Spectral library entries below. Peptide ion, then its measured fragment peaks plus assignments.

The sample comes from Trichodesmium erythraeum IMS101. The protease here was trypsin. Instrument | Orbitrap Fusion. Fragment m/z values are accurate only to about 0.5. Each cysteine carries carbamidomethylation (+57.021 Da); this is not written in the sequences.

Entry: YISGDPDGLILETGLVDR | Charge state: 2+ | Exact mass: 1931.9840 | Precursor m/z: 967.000
#m/z	int	assignment
135.9	41
175.0	18	y1
235.0	15
249.1	100	a2
277.1	25	b2
279.1	39
311.1	15
355.0	40
364.2	15	b3
383.1	18
389.1	19	y3
441.0	15
468.1	18
537.1	17
539.5	20
558.3	17
560.0	16
611.1	23
616.1	16
625.2	16
633.9	21
660.3	28	y6
661.2	21
705.2	20
718.2	15
730.2	15	b7-H2O
739.1	16
755.4	23
756.3	17
760.4	17
763.3	20
764.2	16
779.4	16
784.1	16
789.4	40	y7
795.3	21
810.9	31
814.9	16
816.2	37
875.9	24
879.1	27
888.0	65
901.4	33
902.4	72	y8
903.5	16	y8+i
935.6	14
949.3	18
954.0	51
983.2	31
1001.9	15
1015.5	56	y9
1018.5	30
1065.8	16
1085.6	17
1185.6	24	y11
1186.6	37
1237.6	16
1243.8	15
1257.2	29
1262.4	16
1300.7	17	y12
1335.4	15
1397.5	85	y13
1398.6	45	y13+i
P(correct): 99%

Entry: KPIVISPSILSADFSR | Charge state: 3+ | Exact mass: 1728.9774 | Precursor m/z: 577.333
#m/z	int	assignment
131.1	3
158.1	3
173.2	3
175.2	8	y1
183.2	3
185.1	3
201.2	4
211.2	3
245.2	4
254.2	3
262.2	4	y2
274.1	5
310.3	6
321.3	3	b3-H2O
339.3	7	b3
392.2	4	y3-NH3
393.2	3
409.2	36	y3
410.2	9	y3+i
411.3	3
423.3	4
426.3	3
438.3	10	b4
439.3	3	b4+i
506.3	3
507.3	4
510.2	3
523.4	4	a5
524.3	27	y4
525.3	8	y4+i
551.4	18	b5
552.4	6	b5+i
595.2	38	y5
596.2	10	y5+i
620.4	9	b6-H2O
621.4	3
638.4	21	b6
639.4	8	b6+i
664.3	6	y6-H2O
665.3	4
682.3	100	y6
683.2	29	y6+i
684.2	3
692.3	3
735.4	3	b7
777.3	8	y7-H2O
778.3	4
794.4	3
795.4	53	y7
796.3	19	y7+i
804.4	36	b8-H2O
805.4	18	b8-H2O+i
806.4	3
822.4	43	b8
823.4	18	b8+i
907.5	6
908.5	8	y8
909.4	3	y8+i
917.5	9	b9-H2O
918.5	5	b9-H2O+i
935.5	32	b9
936.5	15	b9+i
995.4	4
1048.6	3	b10
P(correct): 99%

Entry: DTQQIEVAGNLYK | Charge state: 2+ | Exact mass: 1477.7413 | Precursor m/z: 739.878
#m/z	int	assignment
130.2	13
136.0	28	immonium Y
147.1	27	y1
171.1	12
189.1	17	a2
199.0	41	b2-H2O
212.2	12
217.0	21	b2
239.0	22
240.1	27
243.0	19
257.1	24
258.0	12
310.1	29	y2
327.1	27	b3-H2O
328.0	23
345.0	24	b3
353.1	23
356.1	16
362.1	17
370.1	12
423.1	21	y3
453.1	21
455.1	25	b4-H2O
473.1	36	b4
482.3	13
499.3	13
510.1	15
535.2	15
537.2	13	y4
543.0	12
559.3	13
563.0	18
567.1	21
569.2	16	b5-NH3
584.2	23
585.2	12
586.1	12	b5
594.3	28	y5
595.2	28
603.2	12
613.2	15
629.3	32
638.0	33
665.4	84	y6
666.4	17	y6+i
676.2	11
677.5	18
711.2	21
755.0	16
763.4	31
764.3	48	y7
765.4	20	y7+i
772.2	20
772.7	16
822.3	12
875.3	16	y8-H2O
893.4	100	y8
894.4	24	y8+i
1006.4	41	y9
1007.4	15	y9+i
1117.4	17
1134.6	17	y10
1135.5	19
P(correct): 99%